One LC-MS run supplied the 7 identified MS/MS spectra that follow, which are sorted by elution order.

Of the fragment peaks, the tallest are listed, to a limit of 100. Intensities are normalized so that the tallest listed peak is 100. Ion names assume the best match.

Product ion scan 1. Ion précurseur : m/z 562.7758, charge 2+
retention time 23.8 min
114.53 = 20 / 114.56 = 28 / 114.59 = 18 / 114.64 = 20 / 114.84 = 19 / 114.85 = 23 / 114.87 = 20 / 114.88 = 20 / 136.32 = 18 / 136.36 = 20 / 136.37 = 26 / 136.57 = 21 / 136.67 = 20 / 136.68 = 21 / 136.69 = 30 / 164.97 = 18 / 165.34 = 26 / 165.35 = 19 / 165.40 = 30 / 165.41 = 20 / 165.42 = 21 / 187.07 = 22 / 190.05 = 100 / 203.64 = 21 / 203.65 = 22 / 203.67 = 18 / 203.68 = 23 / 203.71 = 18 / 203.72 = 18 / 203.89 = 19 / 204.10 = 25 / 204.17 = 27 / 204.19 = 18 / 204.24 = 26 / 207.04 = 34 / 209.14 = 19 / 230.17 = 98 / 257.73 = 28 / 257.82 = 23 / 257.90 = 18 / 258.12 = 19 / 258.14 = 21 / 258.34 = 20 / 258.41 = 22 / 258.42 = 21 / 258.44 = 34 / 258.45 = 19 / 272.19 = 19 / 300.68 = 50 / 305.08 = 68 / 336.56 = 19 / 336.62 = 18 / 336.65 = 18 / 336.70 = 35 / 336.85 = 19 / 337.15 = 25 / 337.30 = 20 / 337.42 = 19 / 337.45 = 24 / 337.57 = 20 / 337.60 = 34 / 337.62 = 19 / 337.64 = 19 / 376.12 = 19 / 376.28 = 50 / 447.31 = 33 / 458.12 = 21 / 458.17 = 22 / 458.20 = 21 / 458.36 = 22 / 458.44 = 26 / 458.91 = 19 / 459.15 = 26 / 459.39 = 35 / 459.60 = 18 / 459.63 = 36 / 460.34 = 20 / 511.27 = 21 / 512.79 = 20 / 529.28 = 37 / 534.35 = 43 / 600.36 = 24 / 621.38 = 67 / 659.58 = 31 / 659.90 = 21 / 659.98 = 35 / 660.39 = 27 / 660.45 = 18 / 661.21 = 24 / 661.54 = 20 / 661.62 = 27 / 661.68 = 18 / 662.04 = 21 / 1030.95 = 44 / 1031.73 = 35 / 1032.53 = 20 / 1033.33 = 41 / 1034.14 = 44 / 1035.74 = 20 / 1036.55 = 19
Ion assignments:
b1 190.05
tag ion 230.17
b2 305.08
y4 621.38
y1 376.28
y3 534.35
y2 447.31
b3 376.12
Matches:
1. (ac)-M(ox)DAQSSAK(tmt) 99%
Modifications: acetylation on the N-terminus, oxidation on M1 and a TMT 6/10/11-plex tag on K8
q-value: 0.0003

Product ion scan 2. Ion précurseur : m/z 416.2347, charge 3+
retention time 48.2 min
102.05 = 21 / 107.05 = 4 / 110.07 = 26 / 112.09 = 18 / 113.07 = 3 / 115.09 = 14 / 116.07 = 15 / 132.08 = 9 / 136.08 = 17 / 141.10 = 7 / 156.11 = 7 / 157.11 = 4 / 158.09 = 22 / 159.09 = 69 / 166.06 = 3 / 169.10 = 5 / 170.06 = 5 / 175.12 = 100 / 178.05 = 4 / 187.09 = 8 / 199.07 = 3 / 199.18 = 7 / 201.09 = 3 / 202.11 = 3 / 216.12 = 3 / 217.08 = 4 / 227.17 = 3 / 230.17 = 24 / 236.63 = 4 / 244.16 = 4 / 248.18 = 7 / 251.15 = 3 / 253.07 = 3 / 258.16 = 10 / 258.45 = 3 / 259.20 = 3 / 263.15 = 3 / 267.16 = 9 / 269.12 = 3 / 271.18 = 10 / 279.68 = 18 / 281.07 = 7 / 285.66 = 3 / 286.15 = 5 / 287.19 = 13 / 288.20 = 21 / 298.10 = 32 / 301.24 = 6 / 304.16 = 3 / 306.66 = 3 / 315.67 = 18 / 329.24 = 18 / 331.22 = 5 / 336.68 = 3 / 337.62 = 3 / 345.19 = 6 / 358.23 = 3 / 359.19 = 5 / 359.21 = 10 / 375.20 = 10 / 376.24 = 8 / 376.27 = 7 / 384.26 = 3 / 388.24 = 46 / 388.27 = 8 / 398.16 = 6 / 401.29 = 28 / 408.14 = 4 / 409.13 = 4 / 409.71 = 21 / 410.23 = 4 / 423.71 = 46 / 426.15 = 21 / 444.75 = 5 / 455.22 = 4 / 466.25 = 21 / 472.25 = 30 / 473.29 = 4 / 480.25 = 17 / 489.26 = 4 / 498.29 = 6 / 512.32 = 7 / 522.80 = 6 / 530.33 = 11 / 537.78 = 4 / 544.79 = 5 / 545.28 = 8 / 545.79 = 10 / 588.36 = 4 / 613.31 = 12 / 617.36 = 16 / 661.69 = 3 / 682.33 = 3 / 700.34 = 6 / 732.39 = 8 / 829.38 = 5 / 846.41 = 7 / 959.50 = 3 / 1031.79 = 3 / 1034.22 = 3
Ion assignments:
y1 175.12
b5 2+ 423.71
y3 401.29
tag ion 230.17
y1-NH3 158.09
y2 288.20
imm E 102.05
imm R-NH3 112.09
b3 2+ 315.67
b6 2+ 480.25
y5 617.36
b3-NH3 613.31
y4 530.33
b1 359.21
y2-NH3 271.18
b2 2+ 258.16
y6 732.39
b5 846.41
y4-H2O 512.32
b2-NH3 498.29
b4-NH3 700.34
b4 2+ 359.19
b5-NH3 829.38
y7 2+ 444.75
a1 331.22
y1-H2O 157.11
prec-H2O 3+ 410.23
y3-NH3 384.26
b6 959.50
Matches:
1. (tmt)-ERDSELLR 99%
Modifications: a TMT 6/10/11-plex tag on the N-terminus
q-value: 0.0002

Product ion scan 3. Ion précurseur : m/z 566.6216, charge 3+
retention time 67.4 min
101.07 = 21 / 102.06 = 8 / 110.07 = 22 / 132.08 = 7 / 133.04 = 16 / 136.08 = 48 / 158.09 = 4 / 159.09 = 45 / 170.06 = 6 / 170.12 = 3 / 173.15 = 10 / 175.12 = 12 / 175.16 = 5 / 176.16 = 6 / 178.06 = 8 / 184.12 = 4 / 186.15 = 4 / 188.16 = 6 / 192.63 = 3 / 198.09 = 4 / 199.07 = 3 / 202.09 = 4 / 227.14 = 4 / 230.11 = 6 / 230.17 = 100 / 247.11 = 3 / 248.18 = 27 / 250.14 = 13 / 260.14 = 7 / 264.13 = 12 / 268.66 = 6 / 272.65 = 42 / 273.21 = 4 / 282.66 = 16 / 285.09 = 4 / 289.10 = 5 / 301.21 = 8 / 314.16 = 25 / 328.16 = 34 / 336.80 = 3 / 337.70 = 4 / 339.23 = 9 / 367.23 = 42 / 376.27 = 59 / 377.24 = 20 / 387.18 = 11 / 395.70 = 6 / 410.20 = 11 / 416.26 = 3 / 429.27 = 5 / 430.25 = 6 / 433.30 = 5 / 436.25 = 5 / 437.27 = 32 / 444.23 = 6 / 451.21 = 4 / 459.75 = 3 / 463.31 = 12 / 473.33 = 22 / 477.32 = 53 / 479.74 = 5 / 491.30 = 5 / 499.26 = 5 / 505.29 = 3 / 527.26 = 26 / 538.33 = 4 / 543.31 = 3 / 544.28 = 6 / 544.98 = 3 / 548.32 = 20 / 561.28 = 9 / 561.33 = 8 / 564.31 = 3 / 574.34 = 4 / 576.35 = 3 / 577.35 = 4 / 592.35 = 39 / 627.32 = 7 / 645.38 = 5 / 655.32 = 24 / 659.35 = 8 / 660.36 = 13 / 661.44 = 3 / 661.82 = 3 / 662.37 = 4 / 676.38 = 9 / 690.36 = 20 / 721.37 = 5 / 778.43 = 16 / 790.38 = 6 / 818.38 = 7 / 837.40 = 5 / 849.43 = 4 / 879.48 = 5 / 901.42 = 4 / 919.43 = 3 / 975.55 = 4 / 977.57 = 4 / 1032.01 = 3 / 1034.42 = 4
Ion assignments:
tag ion 230.17
y1 376.27
imm Q 101.07
y3 548.32
b4 690.36
b1 377.24
y4 676.38
imm E 102.06
y4-NH3 659.35
b3 561.33
b5 837.40
y2 491.30
a4 662.37
prec 2+ 849.43
b3-H2O 543.31
Matches:
1. (tmt)-FPSEM(ox)NAQGDK(tmt) 90%
Modifications: a TMT 6/10/11-plex tag on the N-terminus, oxidation on M5 and a TMT 6/10/11-plex tag on K11
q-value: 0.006
Likely interfering peptide: (tmt)-HC(cam)QYTWDTK(tmt), 3+, precursor 566.29. Ions: y2 477.32, b2 527.26, y3 592.35, b3 655.32, y4 778.43, b4 818.38, y5 879.48, b5 919.43

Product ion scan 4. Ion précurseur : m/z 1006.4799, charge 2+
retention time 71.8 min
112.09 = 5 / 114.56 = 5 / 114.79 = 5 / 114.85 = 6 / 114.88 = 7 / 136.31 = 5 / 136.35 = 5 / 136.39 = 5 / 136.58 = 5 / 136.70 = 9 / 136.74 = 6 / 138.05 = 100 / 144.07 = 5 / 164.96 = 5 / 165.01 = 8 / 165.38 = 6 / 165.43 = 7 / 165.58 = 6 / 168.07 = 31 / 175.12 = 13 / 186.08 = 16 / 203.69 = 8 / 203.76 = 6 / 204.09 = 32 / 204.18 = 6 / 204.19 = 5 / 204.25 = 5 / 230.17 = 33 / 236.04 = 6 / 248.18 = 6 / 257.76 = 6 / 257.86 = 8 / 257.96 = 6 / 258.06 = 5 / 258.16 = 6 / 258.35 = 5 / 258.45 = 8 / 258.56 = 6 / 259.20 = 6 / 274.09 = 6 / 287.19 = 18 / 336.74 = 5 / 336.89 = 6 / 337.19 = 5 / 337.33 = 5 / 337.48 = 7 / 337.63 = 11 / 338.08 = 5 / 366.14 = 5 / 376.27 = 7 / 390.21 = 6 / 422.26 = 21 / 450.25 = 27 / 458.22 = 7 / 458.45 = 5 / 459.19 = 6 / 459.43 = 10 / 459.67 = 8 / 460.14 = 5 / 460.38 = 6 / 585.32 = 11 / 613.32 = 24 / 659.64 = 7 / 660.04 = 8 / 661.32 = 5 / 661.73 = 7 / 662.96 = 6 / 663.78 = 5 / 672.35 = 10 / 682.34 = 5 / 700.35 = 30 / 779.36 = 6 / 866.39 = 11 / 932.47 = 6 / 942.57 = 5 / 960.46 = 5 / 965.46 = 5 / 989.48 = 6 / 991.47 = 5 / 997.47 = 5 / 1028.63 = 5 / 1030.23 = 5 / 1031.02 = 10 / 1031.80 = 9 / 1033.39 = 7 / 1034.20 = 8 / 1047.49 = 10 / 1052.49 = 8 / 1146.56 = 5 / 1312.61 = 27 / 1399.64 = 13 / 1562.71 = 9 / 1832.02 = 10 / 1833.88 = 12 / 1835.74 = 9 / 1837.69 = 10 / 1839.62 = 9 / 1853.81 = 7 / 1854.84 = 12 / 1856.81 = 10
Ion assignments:
tag ion 230.17
b4 700.35
y14 1312.61
b2 450.25
b3 613.32
a2 422.26
b1 287.19
y1 175.12
y15 1399.64
y10 866.39
a3 585.32
b7 1047.49
a4 672.35
y16 1562.71
y12 1052.49
a1 259.20
y4 390.21
a6 932.47
y9 779.36
y11 965.46
prec-H2O 2+ 997.47
b6 960.46
b8 1146.56
b4-H2O 682.34
imm R-NH3 112.09
Matches:
1. (tmt)-GYYSPYSVSGSGSTAGSR 99%
Modifications: a TMT 6/10/11-plex tag on the N-terminus
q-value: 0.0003

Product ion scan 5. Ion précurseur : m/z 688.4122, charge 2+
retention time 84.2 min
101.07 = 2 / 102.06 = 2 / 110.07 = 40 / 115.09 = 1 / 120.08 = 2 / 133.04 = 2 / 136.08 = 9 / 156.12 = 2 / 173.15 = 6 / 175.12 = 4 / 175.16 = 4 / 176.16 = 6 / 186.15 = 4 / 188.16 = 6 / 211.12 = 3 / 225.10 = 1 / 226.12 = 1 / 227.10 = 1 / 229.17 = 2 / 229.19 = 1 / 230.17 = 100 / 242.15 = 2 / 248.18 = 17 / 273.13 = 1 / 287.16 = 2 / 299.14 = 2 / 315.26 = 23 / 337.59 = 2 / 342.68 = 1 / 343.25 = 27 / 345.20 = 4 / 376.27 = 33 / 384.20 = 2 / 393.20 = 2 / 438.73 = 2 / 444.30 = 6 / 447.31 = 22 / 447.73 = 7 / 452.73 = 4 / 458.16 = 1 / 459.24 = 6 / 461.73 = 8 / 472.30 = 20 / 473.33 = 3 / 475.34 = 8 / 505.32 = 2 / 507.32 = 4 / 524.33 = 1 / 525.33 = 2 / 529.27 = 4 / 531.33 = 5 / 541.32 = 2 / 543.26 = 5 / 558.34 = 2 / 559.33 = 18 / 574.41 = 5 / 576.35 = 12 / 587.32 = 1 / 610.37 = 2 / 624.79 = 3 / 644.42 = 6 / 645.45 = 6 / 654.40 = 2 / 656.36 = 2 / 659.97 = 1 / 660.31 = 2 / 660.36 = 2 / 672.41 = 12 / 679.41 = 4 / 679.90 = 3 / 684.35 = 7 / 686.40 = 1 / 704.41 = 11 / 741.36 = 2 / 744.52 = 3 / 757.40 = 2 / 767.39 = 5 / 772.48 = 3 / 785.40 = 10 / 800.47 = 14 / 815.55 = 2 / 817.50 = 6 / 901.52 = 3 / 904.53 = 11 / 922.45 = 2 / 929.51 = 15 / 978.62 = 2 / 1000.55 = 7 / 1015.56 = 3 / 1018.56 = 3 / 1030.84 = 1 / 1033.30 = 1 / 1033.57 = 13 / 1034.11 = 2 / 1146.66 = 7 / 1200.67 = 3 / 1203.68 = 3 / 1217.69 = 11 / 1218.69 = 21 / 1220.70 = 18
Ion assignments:
tag ion 230.17
y1 376.27
b1 343.25
a1 315.26
y2 447.31
b2 472.30
b3 559.33
b6 929.51
b5 800.47
y7 1033.57
y3 576.35
b4 672.41
y4 704.41
y6 904.53
b7 1000.55
a2 444.30
a4 644.42
y5 817.50
a3 531.33
prec-H2O 2+ 679.41
a6 901.52
a5 772.48
y7-H2O 1015.56
prec-NH3 2+ 679.90
b4-H2O 654.40
imm Q 101.07
imm E 102.06
y3-H2O 558.34
b3-H2O 541.32
y4-H2O 686.40
Matches:
1. (tmt)-LESLQEAK(tmt) 99%
Modifications: a TMT 6/10/11-plex tag on the N-terminus and a TMT 6/10/11-plex tag on K8
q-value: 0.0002

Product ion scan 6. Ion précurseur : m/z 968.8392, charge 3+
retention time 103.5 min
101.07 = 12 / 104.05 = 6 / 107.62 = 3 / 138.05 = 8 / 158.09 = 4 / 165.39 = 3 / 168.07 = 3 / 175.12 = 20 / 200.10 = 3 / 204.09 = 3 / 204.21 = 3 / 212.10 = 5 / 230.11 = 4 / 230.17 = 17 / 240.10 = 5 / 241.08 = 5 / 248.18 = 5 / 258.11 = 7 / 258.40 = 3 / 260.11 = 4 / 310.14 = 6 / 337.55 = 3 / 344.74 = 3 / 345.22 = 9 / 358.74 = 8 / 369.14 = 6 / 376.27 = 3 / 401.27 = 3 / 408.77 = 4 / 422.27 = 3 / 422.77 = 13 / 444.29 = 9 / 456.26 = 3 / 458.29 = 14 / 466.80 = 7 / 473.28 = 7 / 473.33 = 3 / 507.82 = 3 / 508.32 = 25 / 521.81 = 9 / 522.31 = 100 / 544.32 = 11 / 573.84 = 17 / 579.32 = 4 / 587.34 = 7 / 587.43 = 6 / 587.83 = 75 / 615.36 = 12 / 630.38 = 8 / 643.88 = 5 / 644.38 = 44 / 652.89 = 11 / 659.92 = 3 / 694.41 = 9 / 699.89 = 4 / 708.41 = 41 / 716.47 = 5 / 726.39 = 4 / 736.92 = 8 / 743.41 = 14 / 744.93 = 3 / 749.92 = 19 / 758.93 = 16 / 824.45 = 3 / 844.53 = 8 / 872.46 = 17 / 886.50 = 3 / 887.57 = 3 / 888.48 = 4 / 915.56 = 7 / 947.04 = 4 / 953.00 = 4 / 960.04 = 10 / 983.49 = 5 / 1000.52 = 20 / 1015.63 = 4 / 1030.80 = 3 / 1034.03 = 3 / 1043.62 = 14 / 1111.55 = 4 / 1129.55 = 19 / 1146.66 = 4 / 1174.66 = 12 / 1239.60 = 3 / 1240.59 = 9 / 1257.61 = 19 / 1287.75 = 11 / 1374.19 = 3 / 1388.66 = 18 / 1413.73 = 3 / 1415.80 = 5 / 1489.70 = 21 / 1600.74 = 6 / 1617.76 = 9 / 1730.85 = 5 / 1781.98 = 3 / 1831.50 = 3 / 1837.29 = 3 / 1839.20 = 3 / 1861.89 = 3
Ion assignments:
b5 2+ 522.31
b6 2+ 587.83
b7 2+ 644.38
b8 2+ 708.41
y13 1489.70
y1 175.12
y9 1000.52
y10 1129.55
b9-H2O 2+ 749.92
y11 1257.61
y12 1388.66
y8 872.46
tag ion 230.17
b9 2+ 758.93
y7 743.41
b5 1043.62
b4 2+ 458.29
b3 2+ 422.77
imm Q 101.07
y6 615.36
b6 1174.66
y5 544.32
b7 1287.75
y14 1617.76
y11-NH3 1240.59
y3 345.22
b3 844.53
b2 2+ 358.74
b4 915.56
int. EQ 258.11
y4 473.28
b1 587.43
imm M 104.05
y14-NH3 1600.74
int. QT-H2O 212.10
b2 716.47
b8 1415.80
y9-NH3 983.49
int. EQ-H2O 240.10
y15 1730.85
y1-NH3 158.09
y10-H2O 1111.55
int. QM 260.11
b11 2+ 888.48
a6 1146.66
a5 1015.63
b12 2+ 953.00
int. QT 230.11
b6-NH3 2+ 579.32
y7-NH3 726.39
b8-NH3 2+ 699.89
a4 887.57
y11-H2O 1239.60
y4-NH3 456.26
int. QA 200.10
y16 1861.89
b10 2+ 824.45
Matches:
1. (tmt)-K(tmt)EQAQMLQTMQEQEQAAQGLR 99%
Modifications: a TMT 6/10/11-plex tag on the N-terminus and a TMT 6/10/11-plex tag on K1
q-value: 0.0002

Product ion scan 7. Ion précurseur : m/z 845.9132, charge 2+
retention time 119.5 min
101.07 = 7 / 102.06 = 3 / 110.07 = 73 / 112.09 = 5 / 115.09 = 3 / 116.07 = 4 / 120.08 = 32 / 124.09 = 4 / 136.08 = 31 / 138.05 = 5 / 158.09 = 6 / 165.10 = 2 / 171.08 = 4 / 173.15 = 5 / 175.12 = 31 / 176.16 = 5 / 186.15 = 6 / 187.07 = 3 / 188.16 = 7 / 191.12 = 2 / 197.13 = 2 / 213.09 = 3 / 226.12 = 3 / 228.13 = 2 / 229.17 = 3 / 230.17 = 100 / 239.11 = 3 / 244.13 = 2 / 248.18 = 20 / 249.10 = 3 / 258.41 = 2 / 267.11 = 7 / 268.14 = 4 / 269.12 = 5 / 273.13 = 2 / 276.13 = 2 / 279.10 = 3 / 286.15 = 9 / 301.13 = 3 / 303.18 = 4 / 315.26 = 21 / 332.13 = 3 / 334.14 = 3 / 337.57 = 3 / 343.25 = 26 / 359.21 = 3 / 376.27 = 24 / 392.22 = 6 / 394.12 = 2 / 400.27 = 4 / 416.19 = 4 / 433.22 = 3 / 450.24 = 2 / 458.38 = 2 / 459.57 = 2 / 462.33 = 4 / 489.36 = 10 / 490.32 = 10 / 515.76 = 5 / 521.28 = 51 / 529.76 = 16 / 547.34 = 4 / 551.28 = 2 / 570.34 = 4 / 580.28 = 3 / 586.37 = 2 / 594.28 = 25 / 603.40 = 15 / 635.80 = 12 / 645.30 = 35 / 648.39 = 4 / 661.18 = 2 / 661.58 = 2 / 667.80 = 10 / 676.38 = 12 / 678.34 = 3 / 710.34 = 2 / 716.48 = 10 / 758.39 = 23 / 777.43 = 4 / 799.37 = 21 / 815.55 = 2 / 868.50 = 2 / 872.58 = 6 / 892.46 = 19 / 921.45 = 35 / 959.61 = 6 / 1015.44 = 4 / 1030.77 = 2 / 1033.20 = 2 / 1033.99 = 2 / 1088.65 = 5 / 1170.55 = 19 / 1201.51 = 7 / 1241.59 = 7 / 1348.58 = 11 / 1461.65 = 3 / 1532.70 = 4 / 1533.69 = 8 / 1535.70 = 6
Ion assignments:
tag ion 230.17
y4 521.28
imm F 120.08
imm Y 136.08
y1 175.12
b1 343.25
y6 799.37
a1 315.26
b8 1170.55
b6 892.46
b4 676.38
y11 1348.58
b2 490.32
y2-NH3 286.15
imm Q 101.07
y10 1201.51
b9 1241.59
y1-NH3 158.09
imm R-NH3 112.09
y2 303.18
b5 777.43
a4 648.39
y8 1015.44
b3 547.34
a2 462.33
y3-NH3 433.22
imm E 102.06
int. FGE 334.14
y3 450.24
int. DYD 394.12
Matches:
1. (tmt)-LFGETDYDAFQR 99%
Modifications: a TMT 6/10/11-plex tag on the N-terminus
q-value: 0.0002

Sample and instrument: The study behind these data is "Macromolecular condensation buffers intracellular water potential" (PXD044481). The material is from Mus musculus. Conditions of this sample: material: primary lung fibroblasts; tmt channels: control, hypoosmotic, hyperosmotic, low temperature, high temperature (duplicates) mixed in one run. Protein cleavage by trypsin. Spectra from Q Exactive, fragmentation method HCD.